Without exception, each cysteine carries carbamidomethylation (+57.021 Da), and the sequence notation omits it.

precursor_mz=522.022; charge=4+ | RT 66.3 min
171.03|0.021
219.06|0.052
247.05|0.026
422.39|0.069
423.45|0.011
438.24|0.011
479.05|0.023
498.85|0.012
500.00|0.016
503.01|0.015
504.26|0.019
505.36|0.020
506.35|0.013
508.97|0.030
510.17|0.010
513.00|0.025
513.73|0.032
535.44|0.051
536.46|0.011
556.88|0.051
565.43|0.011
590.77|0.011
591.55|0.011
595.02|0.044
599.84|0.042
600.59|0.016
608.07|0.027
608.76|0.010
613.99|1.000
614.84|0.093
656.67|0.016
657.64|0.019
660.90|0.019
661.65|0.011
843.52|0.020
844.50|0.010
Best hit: DMGNVEKIELLPYHELGK - 0.99
Elemental formula: C93H149N23O29S
Calculated monoisotopic mass: 2084.0612 Da
Bonds covered: 5 of 17
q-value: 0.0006
Residues whose order the peaks leave open: D1-M2, G3-I8, P12-K18
Identified fragments:
171.03|0.021 = n/a
219.06|0.052 = a2+
247.05|0.026 = b2+
422.39|0.069 = y7++
423.45|0.011 = n/a
438.24|0.011 = n/a
479.05|0.023 = y8++
498.85|0.012 = n/a
500.00|0.016 = n/a
503.01|0.015 = n/a
504.26|0.019 = n/a
505.36|0.020 = n/a
506.35|0.013 = n/a
508.97|0.030 = b9++
510.17|0.010 = n/a
513.00|0.025 = n/a
513.73|0.032 = n/a
535.44|0.051 = y9++
536.46|0.011 = n/a
556.88|0.051 = n/a
565.43|0.011 = n/a
590.77|0.011 = n/a
591.55|0.011 = n/a
595.02|0.044 = n/a
599.84|0.042 = y10++
600.59|0.016 = n/a
608.07|0.027 = n/a
608.76|0.010 = n/a
613.99|1.000 = y16+++
614.84|0.093 = n/a
656.67|0.016 = n/a
657.64|0.019 = n/a
660.90|0.019 = n/a
661.65|0.011 = n/a
843.52|0.020 = y7+
844.50|0.010 = y7+ M+1

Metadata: The sample was digested using trypsin. Recorded with CID fragmentation (instrument: LTQ Orbitrap Elite). Expect fragment mass errors of up to 0.5 m/z.